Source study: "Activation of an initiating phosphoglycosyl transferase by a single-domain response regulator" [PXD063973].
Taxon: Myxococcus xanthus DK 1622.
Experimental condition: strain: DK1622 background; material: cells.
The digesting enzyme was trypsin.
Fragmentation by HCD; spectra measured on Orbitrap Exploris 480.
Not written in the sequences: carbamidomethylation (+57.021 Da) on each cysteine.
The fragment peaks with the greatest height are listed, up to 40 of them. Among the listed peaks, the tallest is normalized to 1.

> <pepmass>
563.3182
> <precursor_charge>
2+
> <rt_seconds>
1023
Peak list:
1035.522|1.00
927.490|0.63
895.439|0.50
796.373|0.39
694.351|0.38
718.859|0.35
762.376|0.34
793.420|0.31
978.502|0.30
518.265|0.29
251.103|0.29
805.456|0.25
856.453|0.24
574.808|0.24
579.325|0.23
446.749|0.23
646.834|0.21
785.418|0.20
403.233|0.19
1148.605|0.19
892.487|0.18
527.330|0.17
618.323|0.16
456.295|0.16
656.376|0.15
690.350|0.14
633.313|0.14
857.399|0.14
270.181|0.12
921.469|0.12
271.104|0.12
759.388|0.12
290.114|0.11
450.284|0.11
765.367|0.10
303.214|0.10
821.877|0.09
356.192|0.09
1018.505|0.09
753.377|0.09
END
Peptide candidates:
  VVAAEEAPALR, very strong
Mods: none | Theoretical neutral mass: 1124.6190 Da | Cleavages seen: 6 of 10 | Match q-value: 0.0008 | Protein: Uncharacterized protein (MXAN_6189, Q1CZ53) | Organism: Myxococcus xanthus | Precursor neutral mass: 1124.622 Da | Residues the ladder does not order: P8-R11
Peak identities: 456.295 y4 | 527.330 y5 | 656.376 y6 | 785.418 y7 | 856.453 y8 | 927.490 y9 | 270.181 b3
Looks chimeric with: YSGSGSLGGQVDEFKR/3 at m/z 562.94, with 251.103 b2 | 303.214 y2 | 450.284 y3 | 579.325 y4 | 694.351 y5 | 793.420 y6 | 978.502 y8 | 1035.522 y9 | 1148.605 y10